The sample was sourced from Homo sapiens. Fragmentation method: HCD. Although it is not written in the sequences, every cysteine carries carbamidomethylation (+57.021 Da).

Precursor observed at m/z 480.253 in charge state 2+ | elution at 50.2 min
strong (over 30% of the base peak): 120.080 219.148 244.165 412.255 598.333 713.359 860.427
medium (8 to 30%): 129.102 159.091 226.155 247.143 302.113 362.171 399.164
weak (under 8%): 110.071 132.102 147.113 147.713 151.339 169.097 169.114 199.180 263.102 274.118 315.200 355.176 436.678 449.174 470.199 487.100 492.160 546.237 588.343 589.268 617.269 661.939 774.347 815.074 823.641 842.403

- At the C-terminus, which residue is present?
  That is lysine (K).

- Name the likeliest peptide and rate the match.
  1. VFDWPAPK | 0.99

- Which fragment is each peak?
  y1	147.113
y2	244.165
y3	315.200
y4	412.255
y5	598.333
y6	713.359
y7	860.427
b2	247.143
b3	362.171
y1-H2O	129.102
y2-H2O	226.155
a2	219.148
int(PA)	169.097
int(FD)	263.102
int(DW-CO)	274.118
int(DW)	302.113
int(WPA)	355.176
int(DWP)	399.164
int(DWPA)	470.199
int(FDWP)	546.237
immonium F	120.080
immonium W	159.091

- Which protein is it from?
  Guanylate-binding protein 2 (GBP2, P32456), residues 235 to 242.

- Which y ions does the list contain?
  y1, y2, y3, y4, y5, y6 and y7.